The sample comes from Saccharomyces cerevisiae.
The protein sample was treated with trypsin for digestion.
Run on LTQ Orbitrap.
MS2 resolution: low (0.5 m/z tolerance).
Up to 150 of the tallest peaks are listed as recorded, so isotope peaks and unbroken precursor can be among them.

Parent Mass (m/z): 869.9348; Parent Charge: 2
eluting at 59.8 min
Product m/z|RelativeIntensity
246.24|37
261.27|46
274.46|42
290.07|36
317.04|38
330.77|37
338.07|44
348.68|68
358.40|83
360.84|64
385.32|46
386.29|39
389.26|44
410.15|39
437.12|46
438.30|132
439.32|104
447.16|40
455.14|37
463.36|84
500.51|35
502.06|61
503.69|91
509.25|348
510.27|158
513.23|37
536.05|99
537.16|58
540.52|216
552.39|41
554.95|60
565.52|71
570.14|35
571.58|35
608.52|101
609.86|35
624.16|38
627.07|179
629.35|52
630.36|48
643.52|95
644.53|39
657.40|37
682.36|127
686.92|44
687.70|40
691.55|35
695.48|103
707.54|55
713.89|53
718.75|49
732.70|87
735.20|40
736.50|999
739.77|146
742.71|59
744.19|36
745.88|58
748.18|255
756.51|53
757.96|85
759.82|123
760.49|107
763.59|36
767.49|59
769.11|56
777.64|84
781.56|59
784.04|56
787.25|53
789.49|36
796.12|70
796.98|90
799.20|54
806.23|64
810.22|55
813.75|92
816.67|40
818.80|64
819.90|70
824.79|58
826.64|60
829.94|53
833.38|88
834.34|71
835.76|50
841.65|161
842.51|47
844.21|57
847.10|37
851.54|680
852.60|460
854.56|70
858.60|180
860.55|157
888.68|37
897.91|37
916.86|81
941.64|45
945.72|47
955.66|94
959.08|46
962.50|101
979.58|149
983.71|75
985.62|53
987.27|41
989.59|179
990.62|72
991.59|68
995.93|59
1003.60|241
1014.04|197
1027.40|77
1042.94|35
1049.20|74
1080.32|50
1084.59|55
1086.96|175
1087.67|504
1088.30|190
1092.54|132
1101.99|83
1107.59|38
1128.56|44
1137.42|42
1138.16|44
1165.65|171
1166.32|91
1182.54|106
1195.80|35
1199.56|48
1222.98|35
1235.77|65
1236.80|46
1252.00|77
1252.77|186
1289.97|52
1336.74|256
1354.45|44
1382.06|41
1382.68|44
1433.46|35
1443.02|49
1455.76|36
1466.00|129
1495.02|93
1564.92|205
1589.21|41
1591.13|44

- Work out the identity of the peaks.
  540.52: y4
736.50: y6
851.54: y7
979.58: y8
1092.54: y9
1252.77: y10
627.07: y10(2+)
748.18: y12(2+)
813.75: y13(2+)
358.40: b3
760.49: b6
1003.60: b8
1336.74: b11
1564.92: b13
385.32: y3-H2O
629.35: b5-H2O
985.62: b8-H2O
852.60: y7 13C

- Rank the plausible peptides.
  IMLEC[Carbamidomethyl]LQDPVHEVR (prob. 99%)

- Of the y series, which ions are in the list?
  y4, y6, y7, y8, y9, y10, y12 and y13.

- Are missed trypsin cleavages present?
  It has none.

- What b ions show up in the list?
  b3, b6, b8, b11 and b13.